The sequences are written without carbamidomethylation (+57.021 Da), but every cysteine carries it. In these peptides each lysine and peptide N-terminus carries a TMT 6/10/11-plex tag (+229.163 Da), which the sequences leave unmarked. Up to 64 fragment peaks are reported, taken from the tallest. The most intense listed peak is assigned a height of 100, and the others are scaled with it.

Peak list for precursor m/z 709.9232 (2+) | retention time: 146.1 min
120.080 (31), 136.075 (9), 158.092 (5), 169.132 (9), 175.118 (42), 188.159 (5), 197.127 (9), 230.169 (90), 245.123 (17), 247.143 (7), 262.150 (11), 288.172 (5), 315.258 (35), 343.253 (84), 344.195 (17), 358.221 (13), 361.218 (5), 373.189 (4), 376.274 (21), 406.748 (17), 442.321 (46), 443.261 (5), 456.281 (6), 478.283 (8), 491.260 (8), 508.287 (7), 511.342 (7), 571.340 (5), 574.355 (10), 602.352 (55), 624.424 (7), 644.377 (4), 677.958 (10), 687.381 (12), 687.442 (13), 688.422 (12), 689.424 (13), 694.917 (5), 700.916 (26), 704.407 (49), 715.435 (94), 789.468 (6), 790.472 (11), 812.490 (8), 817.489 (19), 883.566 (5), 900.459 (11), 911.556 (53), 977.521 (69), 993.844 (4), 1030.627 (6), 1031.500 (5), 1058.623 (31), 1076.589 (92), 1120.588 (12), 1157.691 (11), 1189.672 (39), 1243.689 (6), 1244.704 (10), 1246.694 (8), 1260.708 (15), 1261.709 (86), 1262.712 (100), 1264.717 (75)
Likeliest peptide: LVCLPVFVSR (confidence 99%)
Theoretical neutral mass: 1417.8318 Da; Precursor mass error: +0.0 ppm; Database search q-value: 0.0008; Protein: Chromosome 11 open reading frame 54 (CD1H11orf54, A0ABI7XIT2); Location: 230-239; Taxon: Felis catus; Measured neutral mass: 1417.832 Da; Peptide ends: one end was not made by the enzyme; Order not fixed by the main ion series: none
Peak identities: {"715.435": "b4", "1076.589": "y9", "230.169": "cleaved tag", "343.253": "b1", "977.521": "y8", "602.352": "b3", "911.556": "b6", "704.407": "y6", "442.321": "b2", "175.118": "y1", "315.258": "a1", "120.080": "immonium F", "1058.623": "b7", "700.916": "p-H2O++", "817.489": "y7", "245.123": "y2-NH3", "344.195": "y3-NH3", "687.442": "a4", "687.381": "y6-NH3", "1157.691": "b8", "262.150": "y2", "574.355": "a3", "169.132": "internal-PV-CO", "197.127": "internal-PV", "812.490": "b5", "491.260": "y4-NH3", "247.143": "internal-VF", "508.287": "y4", "1030.627": "a7", "883.566": "a6", "443.261": "internal-PVFV", "158.092": "y1-NH3", "361.218": "y3", "373.189": "internal-VCL"}

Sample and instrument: The sample material stems from Felis catus. Peptides were produced with trypsin as the protease. The instrument in this experiment was Orbitrap Fusion Lumos.